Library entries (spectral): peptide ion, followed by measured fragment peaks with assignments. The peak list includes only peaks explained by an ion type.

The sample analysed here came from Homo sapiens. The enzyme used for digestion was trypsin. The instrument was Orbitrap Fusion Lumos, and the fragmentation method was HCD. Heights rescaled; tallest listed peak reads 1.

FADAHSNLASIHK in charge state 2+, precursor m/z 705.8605
284.173 = 1.000 <y2>;
869.487 = 0.800 <y8>;
1006.545 = 0.655 <y9>;
1263.647 = 0.542 <y12>;
266.162 = 0.474 <y2-H2O>;
1077.582 = 0.457 <y10>;
1192.609 = 0.442 <y11>;
338.183 = 0.302 <int SIH>;
484.289 = 0.301 <y4>;
632.328 = 0.279 <y12 2+>;
782.455 = 0.256 <y7>;
539.296 = 0.246 <y10 2+>;
503.777 = 0.228 <y9 2+>;
696.857 = 0.227 <prec-H2O 2+>;
555.327 = 0.221 <y5>;
334.141 = 0.198 <b3>;
596.809 = 0.196 <y11 2+>;
147.113 = 0.192 <y1>;
1109.540 = 0.178 <b11-H2O>;
129.103 = 0.165 <y1-H2O>;
927.435 = 0.160 <b9>;
996.460 = 0.155 <b10-H2O>;
668.411 = 0.140 <y6>;
397.257 = 0.136 <y3>;
514.242 = 0.130 <a5>;
1014.467 = 0.121 <b10>;
542.237 = 0.116 <b5>;
856.397 = 0.108 <b8>;
851.476 = 0.105 <y8-H2O>;
1127.550 = 0.101 <b11>;
130.087 = 0.096 <y1-NH3>;
988.535 = 0.095 <y9-H2O>;
191.118 = 0.094 <a2>;
219.113 = 0.086 <b2>;
530.290 = 0.085 <y10-H2O 2+>;
494.771 = 0.085 <y9-H2O 2+>
How sure: 99%